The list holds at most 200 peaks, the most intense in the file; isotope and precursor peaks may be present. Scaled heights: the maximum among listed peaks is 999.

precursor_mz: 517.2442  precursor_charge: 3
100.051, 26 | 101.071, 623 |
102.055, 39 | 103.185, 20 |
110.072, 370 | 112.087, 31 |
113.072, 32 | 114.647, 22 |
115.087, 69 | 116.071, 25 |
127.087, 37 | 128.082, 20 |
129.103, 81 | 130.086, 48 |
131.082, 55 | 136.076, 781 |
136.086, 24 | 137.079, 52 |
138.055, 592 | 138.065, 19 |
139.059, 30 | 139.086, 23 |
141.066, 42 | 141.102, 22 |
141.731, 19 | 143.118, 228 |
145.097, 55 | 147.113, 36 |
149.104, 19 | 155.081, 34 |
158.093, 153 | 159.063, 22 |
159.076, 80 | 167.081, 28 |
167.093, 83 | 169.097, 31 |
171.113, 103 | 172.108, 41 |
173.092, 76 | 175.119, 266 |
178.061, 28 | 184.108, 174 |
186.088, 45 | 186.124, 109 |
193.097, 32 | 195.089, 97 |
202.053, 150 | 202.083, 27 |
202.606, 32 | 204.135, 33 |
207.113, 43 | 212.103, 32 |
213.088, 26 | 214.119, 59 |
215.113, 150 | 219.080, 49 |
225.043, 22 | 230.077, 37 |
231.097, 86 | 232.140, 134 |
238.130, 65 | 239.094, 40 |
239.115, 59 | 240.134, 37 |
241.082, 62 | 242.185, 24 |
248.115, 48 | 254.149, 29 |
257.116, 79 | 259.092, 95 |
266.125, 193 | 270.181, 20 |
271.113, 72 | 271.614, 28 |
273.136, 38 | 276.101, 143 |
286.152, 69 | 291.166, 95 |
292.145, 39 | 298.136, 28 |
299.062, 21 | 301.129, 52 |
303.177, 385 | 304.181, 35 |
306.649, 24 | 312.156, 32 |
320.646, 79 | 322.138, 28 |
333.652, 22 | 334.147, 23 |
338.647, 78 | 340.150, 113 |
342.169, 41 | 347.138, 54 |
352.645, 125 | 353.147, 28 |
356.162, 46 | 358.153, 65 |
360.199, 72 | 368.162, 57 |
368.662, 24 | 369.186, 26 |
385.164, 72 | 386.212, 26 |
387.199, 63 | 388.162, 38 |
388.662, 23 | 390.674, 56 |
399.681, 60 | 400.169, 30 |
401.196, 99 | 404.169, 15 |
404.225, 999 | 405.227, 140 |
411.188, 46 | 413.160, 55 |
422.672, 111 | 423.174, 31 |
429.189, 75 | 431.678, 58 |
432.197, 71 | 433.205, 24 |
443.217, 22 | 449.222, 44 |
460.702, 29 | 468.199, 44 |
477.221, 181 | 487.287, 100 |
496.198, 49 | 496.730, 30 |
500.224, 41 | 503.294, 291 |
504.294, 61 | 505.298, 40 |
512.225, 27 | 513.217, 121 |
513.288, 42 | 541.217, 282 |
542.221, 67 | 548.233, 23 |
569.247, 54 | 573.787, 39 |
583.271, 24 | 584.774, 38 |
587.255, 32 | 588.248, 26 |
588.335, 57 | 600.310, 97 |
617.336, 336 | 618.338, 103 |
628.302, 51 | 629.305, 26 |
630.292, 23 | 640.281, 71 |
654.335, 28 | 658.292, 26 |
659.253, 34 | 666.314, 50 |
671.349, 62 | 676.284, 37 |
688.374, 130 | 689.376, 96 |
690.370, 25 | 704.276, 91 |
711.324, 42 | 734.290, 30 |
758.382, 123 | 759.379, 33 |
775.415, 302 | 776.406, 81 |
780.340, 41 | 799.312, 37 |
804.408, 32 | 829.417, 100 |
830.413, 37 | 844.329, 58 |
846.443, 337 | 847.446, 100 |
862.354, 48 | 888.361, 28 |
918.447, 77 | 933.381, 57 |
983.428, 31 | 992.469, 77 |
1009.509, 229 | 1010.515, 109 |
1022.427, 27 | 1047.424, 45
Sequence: [+57.0215]-AM[+15.9949]AGHYASANVTAGR
Certainty: 0.60
Other candidates: AM[+15.9949]AGH[+57.0215]YASANVTAGR (0.10); none of these (0.30)
Explained peaks for the leading candidate:
| m/z | ion |
|---|---|
| 101.071 | a1 |
| 110.072 | immonium H |
| 112.087 | immonium R-NH3 |
| 131.082 | int AS-CO |
| 136.076 | immonium Y |
| 137.079 | immonium Y M+1 |
| 141.066 | int AS-H2O |
| 145.097 | int TA-CO |
| 155.081 | int TA-H2O |
| 158.093 | y1-NH3 |
| 159.076 | int AS |
| 167.093 | int GH-CO |
| 173.092 | int TA |
| 175.119 | y1 |
| 186.088 | int AN |
| 186.124 | int NV-CO |
| 195.089 | int GH |
| 212.103 | b2-CH4SO |
| 214.119 | int NV |
| 215.113 | y2-NH3 |
| 219.080 | int M[+15.9949]A |
| 232.140 | y2 |
| 266.125 | int AGH |
| 271.113 | b5++ |
| 271.614 | b5++ M+1 |
| 273.136 | int HY-CO |
| 276.101 | b2 |
| 286.152 | y3-NH3 |
| 301.129 | int HY |
| 303.177 | y3 |
| 304.181 | y3 M+1 |
| 322.138 | int YAS |
| 347.138 | b3 |
| 352.645 | b6++ |
| 353.147 | b6++ M+1 |
| 358.153 | int GHY |
| 386.212 | y4-H2O |
| 387.199 | y4-NH3 |
| 388.162 | b7++ |
| 388.662 | b7++ M+1 |
| 404.225 | y4 |
| 405.227 | y4 M+1 |
| 413.160 | int M[+15.9949]AGH |
| 422.672 | b8-H2O++ |
| 423.174 | b8-H2O++ M+1 |
| 429.189 | int AGHY |
| 431.678 | b8++ |
| 477.221 | b5-CH4SO |
| 503.294 | y5 |
| 504.294 | y5 M+1 |
| 505.298 | y5 M+2 |
| 541.217 | b5 |
| 542.221 | b5 M+1 |
| 573.787 | y11++ |
| 600.310 | y6-NH3 |
| 617.336 | y6 |
| 618.338 | y6 M+1 |
| 640.281 | b6-CH4SO |
| 671.349 | y7-NH3 |
| 676.284 | a6 |
| 688.374 | y7 |
| 689.376 | y7 M+1 |
| 704.276 | b6 |
| 711.324 | b7-CH4SO |
| 758.382 | y8-NH3 |
| 759.379 | y8-NH3 M+1 |
| 829.417 | y9-NH3 |
| 846.443 | y9 |
| 847.446 | y9 M+1 |
| 862.354 | b8 |
| 933.381 | b9 |
| 983.428 | b10-CH4SO |
| 1009.509 | y10 |
| 1010.515 | y10 M+1 |
| 1047.424 | b10 |

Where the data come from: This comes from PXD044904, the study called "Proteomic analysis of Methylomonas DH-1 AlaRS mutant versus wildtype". The sample under study is from Methylomonas sp. Protein digestion was performed with trypsin. The mass spectrometer used was Q Exactive Plus, with HCD as the fragmentation method.